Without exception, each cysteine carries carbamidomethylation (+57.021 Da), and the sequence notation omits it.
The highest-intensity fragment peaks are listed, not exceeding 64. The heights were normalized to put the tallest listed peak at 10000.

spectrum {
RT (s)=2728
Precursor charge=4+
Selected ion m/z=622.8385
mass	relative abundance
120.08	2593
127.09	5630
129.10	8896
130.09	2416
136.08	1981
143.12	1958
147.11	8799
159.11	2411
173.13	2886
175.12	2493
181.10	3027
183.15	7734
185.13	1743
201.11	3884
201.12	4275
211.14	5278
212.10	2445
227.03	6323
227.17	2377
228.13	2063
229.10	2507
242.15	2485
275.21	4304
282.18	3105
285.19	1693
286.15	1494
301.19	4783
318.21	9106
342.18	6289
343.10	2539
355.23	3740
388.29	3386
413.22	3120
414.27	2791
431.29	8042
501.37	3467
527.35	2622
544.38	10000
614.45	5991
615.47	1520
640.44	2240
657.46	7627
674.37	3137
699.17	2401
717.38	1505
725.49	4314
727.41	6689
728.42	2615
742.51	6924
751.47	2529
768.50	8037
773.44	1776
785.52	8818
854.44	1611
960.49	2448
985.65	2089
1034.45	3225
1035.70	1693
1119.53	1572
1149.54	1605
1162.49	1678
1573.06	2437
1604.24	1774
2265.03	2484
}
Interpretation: MPLATSTDHGHNLQTVQLLIK[Carbamyl]K - 40%
Observed mass: 2487.325 Da
Assignments: 129.10 is y1-H2O | 130.09 is y1-NH3 | 147.11 is y1 | 201.11 is a2 | 229.10 is b2 | 282.18 is int. PLA | 301.19 is y2-NH3 | 318.21 is y2 | 342.18 is b3 | 355.23 is int. QLL | 413.22 is b4 | 414.27 is y3-NH3 | 431.29 is y3 | 527.35 is y4-NH3 | 544.38 is y4 | 640.44 is y5-NH3 | 657.46 is y5 | 768.50 is y6-NH3 | 785.52 is y6 | 985.65 is y8

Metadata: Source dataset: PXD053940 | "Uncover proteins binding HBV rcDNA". Species of origin: Homo sapiens. The sample: strain: HepG2-NTCP-K7; material: cell extract; time: 5 min; extract: streptavidin bead pull-down, urea elution. Protease used: trypsin. The instrument was Orbitrap Exploris 480, and the fragmentation method was HCD.